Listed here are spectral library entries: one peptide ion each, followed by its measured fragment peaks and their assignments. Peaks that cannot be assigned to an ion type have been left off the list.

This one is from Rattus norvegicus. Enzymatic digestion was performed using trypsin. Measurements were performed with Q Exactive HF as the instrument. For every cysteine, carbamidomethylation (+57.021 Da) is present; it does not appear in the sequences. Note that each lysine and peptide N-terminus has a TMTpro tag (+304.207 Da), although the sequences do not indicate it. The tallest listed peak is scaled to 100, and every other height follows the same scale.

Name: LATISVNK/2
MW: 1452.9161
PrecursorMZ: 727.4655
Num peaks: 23
305.2142 23 intact tag
390.3032 16 a1
418.2981 40 b1
451.3195 22 y1
489.3353 25 b2
565.3622 30 y2
572.3724 8 b3-H2O
590.3827 35 b3
664.4306 12 y3
675.4715 7 a4
685.4559 9 b4-H2O
703.4669 25 b4
718.4591 4 p-H2O²⁺
751.4626 45 y4
772.4885 11 b5-H2O
790.4985 27 b5
864.5464 13 y5
871.5562 16 b6-H2O
889.5666 9 b6
965.5945 16 y6
1003.6108 9 b7
1036.6315 20 y7
1453.9229 100 p
Match confidence: 99%